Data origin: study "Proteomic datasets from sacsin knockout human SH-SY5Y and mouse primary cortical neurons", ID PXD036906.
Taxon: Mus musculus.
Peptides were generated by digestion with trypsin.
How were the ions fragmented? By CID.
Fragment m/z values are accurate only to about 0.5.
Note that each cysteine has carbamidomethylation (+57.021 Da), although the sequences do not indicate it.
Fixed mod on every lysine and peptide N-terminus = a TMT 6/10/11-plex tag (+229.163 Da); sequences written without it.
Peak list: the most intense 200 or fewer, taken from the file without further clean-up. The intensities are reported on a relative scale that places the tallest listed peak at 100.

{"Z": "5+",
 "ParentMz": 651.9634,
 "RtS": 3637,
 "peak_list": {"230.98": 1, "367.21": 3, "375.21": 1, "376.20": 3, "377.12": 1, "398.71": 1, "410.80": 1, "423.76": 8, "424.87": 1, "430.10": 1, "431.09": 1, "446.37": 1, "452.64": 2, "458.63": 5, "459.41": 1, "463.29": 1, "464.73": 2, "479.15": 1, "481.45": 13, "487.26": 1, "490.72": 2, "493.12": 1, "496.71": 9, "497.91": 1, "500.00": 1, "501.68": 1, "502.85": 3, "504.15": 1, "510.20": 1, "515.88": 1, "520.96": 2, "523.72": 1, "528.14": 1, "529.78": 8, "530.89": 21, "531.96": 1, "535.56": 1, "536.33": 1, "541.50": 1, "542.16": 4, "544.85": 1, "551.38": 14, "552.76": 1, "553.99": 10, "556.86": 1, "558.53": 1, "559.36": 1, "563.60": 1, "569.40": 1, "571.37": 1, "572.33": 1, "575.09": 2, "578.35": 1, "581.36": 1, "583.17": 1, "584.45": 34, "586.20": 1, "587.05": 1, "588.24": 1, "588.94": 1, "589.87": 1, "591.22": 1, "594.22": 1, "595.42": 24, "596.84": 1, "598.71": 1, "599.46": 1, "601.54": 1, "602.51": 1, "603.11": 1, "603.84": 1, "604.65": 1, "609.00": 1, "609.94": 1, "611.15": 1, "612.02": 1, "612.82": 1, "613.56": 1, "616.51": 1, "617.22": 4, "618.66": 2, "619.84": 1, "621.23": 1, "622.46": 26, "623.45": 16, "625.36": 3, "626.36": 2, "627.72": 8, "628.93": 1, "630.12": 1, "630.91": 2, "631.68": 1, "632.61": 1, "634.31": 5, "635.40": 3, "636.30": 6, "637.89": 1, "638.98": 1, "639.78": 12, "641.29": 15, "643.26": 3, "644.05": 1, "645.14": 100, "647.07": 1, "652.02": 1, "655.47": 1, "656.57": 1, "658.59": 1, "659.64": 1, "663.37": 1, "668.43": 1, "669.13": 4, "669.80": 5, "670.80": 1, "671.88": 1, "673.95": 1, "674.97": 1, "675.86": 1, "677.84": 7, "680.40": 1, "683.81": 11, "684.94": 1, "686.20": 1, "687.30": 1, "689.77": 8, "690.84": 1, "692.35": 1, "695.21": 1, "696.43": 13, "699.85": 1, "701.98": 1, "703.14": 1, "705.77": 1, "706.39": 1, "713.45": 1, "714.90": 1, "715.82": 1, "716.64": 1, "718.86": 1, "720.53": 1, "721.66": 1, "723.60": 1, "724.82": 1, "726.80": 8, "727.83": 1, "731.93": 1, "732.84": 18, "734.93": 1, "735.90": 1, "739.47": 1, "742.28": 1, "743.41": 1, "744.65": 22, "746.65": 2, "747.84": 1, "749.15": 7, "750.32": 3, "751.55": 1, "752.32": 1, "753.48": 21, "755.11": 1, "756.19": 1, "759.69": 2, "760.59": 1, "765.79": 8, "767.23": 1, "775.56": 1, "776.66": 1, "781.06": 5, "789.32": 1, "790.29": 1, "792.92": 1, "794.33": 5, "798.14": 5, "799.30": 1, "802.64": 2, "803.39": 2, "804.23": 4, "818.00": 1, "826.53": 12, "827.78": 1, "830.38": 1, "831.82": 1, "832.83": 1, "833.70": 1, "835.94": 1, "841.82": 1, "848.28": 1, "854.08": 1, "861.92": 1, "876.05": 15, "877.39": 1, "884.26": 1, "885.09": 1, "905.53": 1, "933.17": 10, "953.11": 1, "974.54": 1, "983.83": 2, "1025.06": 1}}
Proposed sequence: AFWDVHRPVPGCVNTTEVDIKK
Confidence: very high, 99%
Calculated monoisotopic mass: 3254.7843 Da; Share of listed intensity explained: 38%; Cleavages seen: 9 of 21; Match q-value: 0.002; Source protein: Regulator of G-protein signaling 7 (Rgs7, O54829); Protein positions: 195-216; Species: Mus musculus; Measured neutral mass: 3254.781 Da; Order not fixed by the main ion series: A1-W3, D4-C12, I20-K21
Marked peaks: 376.20 is y1, 423.76 is y3 2+, 481.45 is y4 2+, 530.89 is y5 2+, 595.42 is y6 2+, 696.43 is y8 2+, 753.48 is y9 2+, 634.31 is b3, 826.53 is b12 2+, 551.38 is b12 3+, 876.05 is b13 2+, 584.45 is b13 3+, 933.17 is b14 2+, 622.46 is b14 3+, 732.84 is b17 3+, 765.79 is b18 3+, 377.12 is y1 iso1